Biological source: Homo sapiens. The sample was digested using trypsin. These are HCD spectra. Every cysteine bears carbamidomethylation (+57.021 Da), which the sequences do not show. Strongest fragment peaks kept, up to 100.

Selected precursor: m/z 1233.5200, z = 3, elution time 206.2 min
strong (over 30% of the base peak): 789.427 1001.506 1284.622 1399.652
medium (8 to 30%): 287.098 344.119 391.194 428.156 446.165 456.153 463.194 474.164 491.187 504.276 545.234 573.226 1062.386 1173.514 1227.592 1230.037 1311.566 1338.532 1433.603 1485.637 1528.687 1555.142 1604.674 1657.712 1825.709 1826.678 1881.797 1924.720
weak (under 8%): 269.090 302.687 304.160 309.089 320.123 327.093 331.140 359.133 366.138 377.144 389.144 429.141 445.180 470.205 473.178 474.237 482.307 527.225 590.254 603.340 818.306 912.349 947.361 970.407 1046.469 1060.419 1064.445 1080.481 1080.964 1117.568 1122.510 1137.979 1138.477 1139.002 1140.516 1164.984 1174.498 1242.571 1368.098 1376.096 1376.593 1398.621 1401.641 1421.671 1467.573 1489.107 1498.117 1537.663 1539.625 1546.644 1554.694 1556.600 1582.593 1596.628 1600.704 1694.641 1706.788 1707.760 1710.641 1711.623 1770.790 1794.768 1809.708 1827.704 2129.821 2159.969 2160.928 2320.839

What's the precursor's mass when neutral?
Using (m/z − 1.00728) × 3, the mass is 3697.538 Da.

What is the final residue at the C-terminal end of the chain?
That is arginine (R).

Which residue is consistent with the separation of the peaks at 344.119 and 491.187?
For a gap of 147.068, the match is phenylalanine (F), with residue mass 147.068.

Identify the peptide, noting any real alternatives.
1) NGDGFVDQDEYIADMFSHEEN[+0.9840]GPEPDWVLSER 0.99

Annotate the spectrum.
269.090: b3-H2O
287.098: b3
304.160: y2
320.123: DGF internal
327.093: b4-NH3
344.119: b4
377.144: GDGF internal
391.194: y3
463.194: a5
473.178: b5-H2O
474.164: b5-NH3
491.187: b5
504.276: y4
573.226: b6-NH3
590.254: b6
603.340: y5
789.427: y6
1001.506: y8
1080.481: y18++
1137.979: y19++
1138.477: y19++ isotope
1164.984: y20-NH3++
1173.514: y20++
1227.592: y10
1230.037: y21++
1284.622: y11
1311.566: y22++
1376.096: y23++
1376.593: y23++ isotope
1399.652: y12
1433.603: y24++
1489.107: y25-NH3++
1528.687: y13
1539.625: b14
1546.644: y26-NH3++
1555.142: y26++
1604.674: y27++
1657.712: y14
1794.768: y15
1881.797: y16
2159.969: y18

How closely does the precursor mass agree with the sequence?
The m/z should be 1233.5215 in theory, so the error is -1.2 ppm.

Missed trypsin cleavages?
Count: 0.